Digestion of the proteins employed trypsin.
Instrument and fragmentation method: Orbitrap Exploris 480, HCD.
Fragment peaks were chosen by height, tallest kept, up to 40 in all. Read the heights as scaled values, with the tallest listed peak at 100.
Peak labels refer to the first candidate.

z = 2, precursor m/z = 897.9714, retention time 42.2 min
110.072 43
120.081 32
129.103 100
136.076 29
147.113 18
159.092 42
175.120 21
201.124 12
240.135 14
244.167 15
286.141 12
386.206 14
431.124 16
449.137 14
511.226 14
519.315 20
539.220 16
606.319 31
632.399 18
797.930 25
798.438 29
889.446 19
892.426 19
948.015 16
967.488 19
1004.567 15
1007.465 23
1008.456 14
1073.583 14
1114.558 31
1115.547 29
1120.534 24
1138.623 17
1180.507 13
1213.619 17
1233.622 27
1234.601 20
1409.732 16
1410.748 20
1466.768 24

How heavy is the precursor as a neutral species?
1793.928 Da, i.e. (m/z − 1.00728) × 2.

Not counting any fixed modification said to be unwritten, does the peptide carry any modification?
None.

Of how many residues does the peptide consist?
Residue count: 15.

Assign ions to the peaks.
175.120 y1; 606.319 y4; 967.488 y7; 1114.558 y8; 1213.619 y9; 1409.732 y11; 1466.768 y12; 797.930 y13²⁺; 386.206 b4; 889.446 parent-NH3²⁺; 110.072 immonium H; 120.081 immonium F; 798.438 y13²⁺+i

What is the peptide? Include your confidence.
AEKGPVVFFVDHFFR
Certainty: secure